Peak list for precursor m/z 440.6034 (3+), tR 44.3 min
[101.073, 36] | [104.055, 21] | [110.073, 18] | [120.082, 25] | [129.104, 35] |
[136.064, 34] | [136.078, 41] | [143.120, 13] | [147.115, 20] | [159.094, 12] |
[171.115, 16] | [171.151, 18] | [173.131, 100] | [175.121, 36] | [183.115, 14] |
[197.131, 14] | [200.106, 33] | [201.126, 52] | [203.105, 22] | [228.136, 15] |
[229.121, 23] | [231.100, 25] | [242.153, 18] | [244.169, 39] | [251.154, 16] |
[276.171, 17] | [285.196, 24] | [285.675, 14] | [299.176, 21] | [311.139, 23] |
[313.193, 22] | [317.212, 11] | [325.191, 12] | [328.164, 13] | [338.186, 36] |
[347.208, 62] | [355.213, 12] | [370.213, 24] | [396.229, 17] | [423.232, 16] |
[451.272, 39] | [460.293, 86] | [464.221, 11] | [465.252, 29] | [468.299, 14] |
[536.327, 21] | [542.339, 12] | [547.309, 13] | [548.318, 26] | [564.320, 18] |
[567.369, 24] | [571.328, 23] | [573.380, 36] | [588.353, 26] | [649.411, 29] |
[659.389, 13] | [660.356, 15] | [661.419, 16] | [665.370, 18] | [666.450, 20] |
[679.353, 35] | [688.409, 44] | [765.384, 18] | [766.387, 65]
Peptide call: VTHIPLAQLATR
Est. probability: 99%
Elemental formula: C59H102N18O16
Theoretical neutral mass: 1318.7721 Da
Error: +12.3 ppm
Intensity explained: 36%
Bond coverage: 9 of 11
Observed mass: 1318.788 Da
Stretches of unproven order: V1-T2, P5-L6
Peak annotations: Q immonium (101.073), H immonium (110.073), a2 (173.131), y1 (175.121), b2-H2O (183.115), b2 (201.126), y2 (276.171), y5-H2O^2 (285.675), LAQ internal (313.193), b3 (338.186), y3 (347.208), b4 (451.272), y4 (460.293), y5-NH3 (571.328), y5 (588.353), y6 (659.389)

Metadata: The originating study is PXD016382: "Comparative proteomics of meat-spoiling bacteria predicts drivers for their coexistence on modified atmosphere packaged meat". Sample details: material: bacterial cells; medium: meat simulation medium; time: exponential growth phase. Proteolytic enzyme: trypsin. Instrument = Q Exactive HF-X; fragmentation = HCD.